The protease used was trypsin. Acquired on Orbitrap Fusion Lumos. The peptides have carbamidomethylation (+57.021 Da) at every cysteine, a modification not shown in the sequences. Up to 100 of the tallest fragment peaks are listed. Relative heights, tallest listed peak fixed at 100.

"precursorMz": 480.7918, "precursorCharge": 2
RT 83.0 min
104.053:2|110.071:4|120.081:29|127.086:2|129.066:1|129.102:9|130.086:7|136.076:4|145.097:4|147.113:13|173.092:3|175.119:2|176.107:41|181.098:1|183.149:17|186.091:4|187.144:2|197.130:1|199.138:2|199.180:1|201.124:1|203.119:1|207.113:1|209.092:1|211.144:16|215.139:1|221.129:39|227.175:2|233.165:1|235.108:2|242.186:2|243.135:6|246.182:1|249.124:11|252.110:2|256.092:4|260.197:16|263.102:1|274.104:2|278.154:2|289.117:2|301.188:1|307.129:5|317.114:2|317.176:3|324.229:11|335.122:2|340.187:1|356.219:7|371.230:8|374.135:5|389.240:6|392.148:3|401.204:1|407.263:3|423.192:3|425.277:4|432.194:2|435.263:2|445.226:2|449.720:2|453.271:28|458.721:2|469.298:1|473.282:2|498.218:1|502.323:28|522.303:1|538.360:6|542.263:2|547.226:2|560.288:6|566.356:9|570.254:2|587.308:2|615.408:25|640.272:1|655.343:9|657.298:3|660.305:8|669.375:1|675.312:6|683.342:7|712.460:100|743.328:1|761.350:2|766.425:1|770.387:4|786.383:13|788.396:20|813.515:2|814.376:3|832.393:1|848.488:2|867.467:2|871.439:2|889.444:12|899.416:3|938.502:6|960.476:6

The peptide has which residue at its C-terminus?
The residue is lysine (K).

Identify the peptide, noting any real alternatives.
FTPLLELK
Match probability: 99%

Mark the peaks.
147.113 (y1) | 260.197 (y2) | 389.240 (y3) | 502.323 (y4) | 615.408 (y5) | 712.460 (y6) | 813.515 (y7) | 249.124 (b2) | 129.102 (y1-H2O) | 130.086 (y1-NH3) | 242.186 (y2-H2O) | 371.230 (y3-H2O) | 221.129 (a2) | 183.149 (internal PL-CO) | 199.180 (internal LL-CO) | 211.144 (internal PL) | 215.139 (internal LE-CO) | 227.175 (internal LL) | 243.135 (internal LE) | 324.229 (internal PLL) | 356.219 (internal LLE) | 425.277 (internal TPLL) | 453.271 (internal PLLE) | 566.356 (internal PLLEL) | 120.081 (imm. F)

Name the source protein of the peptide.
Phosphofructokinase domain-containing protein (g.34515, A0A1B6GIP8, Cuerna arida), residues 105 to 112.